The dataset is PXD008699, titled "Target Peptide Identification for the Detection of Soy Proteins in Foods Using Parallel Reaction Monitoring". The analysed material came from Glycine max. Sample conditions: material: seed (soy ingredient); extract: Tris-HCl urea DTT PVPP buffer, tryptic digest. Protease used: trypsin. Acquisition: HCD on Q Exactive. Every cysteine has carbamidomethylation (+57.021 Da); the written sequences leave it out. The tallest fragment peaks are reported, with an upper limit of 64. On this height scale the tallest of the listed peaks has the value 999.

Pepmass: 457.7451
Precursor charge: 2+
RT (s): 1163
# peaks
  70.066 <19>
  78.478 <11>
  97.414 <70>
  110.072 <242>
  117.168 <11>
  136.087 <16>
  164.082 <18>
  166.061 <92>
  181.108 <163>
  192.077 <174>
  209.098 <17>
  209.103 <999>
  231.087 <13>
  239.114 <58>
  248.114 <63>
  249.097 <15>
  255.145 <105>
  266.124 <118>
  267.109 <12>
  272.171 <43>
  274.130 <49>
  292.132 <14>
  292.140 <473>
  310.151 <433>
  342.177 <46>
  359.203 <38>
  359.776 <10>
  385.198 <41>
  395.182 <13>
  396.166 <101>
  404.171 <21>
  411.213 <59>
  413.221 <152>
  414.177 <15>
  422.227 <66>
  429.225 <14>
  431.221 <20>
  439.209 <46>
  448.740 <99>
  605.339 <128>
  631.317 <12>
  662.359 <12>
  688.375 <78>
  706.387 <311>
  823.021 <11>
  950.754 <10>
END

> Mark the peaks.
70.07 = immonium P | 110.07 = immonium H | 181.11 = a2 | 209.10 = b2 | 239.11 = int HT | 255.15 = y2-NH3 | 272.17 = y2 | 292.14 = b3-H2O | 310.15 = b3 | 342.18 = y3-NH3 | 359.20 = y3 | 413.22 = y7-H2O++ | 422.23 = y7++ | 439.21 = b4-H2O | 448.74 = parent-H2O++ | 605.34 = y5 | 688.38 = y6-H2O | 706.39 = y6

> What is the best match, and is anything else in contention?
AHTFVSPR, secure

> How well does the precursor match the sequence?
Calculated m/z: 457.7458; error: -1.5 ppm.

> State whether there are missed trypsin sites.
No missed sites.

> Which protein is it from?
Sucrose-binding protein (SBP, Q04672), residues 157 to 164; number of other genes with the same peptide: 4.

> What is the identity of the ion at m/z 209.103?
Identity of m/z 209.103: b2 - the first 2 residues (AH), charge 1+.